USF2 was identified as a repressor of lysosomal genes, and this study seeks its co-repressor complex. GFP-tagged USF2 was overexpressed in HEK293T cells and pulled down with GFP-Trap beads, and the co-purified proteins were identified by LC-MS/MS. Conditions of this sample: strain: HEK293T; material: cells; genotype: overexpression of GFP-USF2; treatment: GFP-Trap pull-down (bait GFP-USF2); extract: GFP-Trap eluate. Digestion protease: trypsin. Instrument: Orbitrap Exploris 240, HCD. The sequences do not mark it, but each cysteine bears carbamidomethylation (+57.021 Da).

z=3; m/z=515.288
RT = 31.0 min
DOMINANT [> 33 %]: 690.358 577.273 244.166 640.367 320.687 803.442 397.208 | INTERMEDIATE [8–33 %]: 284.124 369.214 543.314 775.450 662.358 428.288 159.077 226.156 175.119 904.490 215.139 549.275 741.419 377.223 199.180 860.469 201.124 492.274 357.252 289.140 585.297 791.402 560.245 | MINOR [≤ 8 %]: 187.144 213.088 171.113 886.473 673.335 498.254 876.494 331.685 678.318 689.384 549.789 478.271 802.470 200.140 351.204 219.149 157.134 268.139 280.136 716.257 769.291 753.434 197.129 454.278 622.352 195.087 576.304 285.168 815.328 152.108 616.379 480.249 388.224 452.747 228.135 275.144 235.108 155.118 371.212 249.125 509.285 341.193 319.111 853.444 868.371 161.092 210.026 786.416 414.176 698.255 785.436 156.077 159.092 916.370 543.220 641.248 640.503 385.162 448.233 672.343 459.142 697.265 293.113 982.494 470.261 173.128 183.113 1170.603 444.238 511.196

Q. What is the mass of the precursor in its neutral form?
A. 1542.842 Da = 3 × (m/z − 1.00728).

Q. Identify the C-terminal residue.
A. K (lysine).

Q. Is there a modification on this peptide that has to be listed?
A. Yes. Modification(s): deamidation on N9.

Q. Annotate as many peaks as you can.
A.
* 244.17 = y2
* 357.25 = y3
* 428.29 = y4
* 543.31 = y5
* 640.37 = y6
* 320.69 = y6++
* 741.42 = y7
* 371.21 = y7++
* 285.17 = b2
* 448.23 = b3
* 577.27 = b4
* 289.14 = b4++
* 690.36 = b5
* 803.44 = b6
* 904.49 = b7
* 452.75 = b7++
* 226.16 = y2-H2O
* 268.14 = b2-NH3
* 560.25 = b4-NH3
* 280.14 = b4-H2O++
* 672.34 = b5-H2O
* 673.34 = b5-NH3
* 785.44 = b6-H2O
* 786.42 = b6-NH3
* 886.47 = b7-H2O
* 444.24 = b7-NH3++
* 492.27 = b8-H2O++
* 549.79 = b9-H2O++
* 585.30 = b10-H2O++
* 549.28 = a4
* 662.36 = a5
* 775.45 = a6
* 876.49 = a7
* 509.29 = prec-H2O+++
* 187.14 = internal LT-CO
* 197.13 = internal LT-H2O
* 213.09 = internal PN[Deamidated]
* 215.14 = internal LT
* 284.12 = internal PN[Deamidated]A
* 293.11 = internal YE
* 397.21 = internal PN[Deamidated]AI

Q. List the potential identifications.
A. QRYEILTPN[Deamidated]AIPK
Estimated probability: 99%
Alternatives: none